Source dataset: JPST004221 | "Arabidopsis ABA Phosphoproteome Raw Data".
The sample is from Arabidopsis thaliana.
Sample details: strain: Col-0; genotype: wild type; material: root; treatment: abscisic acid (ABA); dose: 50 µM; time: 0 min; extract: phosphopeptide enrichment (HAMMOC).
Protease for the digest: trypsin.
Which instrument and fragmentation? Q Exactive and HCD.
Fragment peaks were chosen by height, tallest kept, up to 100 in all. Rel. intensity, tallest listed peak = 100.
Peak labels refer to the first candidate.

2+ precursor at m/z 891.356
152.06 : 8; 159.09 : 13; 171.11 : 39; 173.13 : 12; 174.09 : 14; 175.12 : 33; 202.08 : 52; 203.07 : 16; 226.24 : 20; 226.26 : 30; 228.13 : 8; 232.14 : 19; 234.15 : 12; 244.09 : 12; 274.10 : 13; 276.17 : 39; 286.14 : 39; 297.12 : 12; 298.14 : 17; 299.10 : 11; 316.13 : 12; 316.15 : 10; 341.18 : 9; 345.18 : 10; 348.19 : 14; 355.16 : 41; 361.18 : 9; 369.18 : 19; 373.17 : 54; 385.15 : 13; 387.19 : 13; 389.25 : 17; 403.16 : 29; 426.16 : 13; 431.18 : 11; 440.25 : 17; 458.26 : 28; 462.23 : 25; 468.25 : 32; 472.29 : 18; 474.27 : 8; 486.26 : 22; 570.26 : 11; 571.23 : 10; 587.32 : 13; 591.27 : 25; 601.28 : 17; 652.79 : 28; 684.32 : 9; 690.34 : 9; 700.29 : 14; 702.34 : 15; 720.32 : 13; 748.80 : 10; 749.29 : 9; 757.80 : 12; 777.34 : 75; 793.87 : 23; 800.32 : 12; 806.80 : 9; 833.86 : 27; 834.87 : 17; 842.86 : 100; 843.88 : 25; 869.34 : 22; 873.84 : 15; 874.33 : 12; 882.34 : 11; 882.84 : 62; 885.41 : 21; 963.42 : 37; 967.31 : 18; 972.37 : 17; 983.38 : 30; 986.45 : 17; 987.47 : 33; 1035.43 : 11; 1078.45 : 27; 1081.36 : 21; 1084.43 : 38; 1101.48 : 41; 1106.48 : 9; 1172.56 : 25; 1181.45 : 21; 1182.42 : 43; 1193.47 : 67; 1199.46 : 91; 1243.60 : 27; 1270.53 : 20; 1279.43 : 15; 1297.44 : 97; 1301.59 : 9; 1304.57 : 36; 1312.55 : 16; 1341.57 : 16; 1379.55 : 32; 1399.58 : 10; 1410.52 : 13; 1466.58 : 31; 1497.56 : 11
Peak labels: y2 +SK = 234.15 | y3 +N = 348.19 | y4 +N = 462.23 | y5 +E = 591.27 | y6 +E = 720.32 | y7 +G = 777.34 | y8 +W = 963.42 | y9 +D = 1078.45 | y10 +D = 1193.47 | y11 +W = 1379.55 | y12 +S = 1466.58 | b2 +NS = 202.08 | b3 +N = 316.13 | b4 +S = 403.16 | b3-NH3 = 299.10 | b4-H2O = 385.15 | b5-H2O = 571.23 | a2 = 174.09 | parent-NH3++ = 882.84 | W immonium = 159.09
Peptide candidates:
1. NSNSWDDWGEENNSK - firm
Bonds covered: 12 of 14
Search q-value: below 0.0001
Observed mass: 1780.697 Da
Stretches of unproven order: N1-S2, S14-K15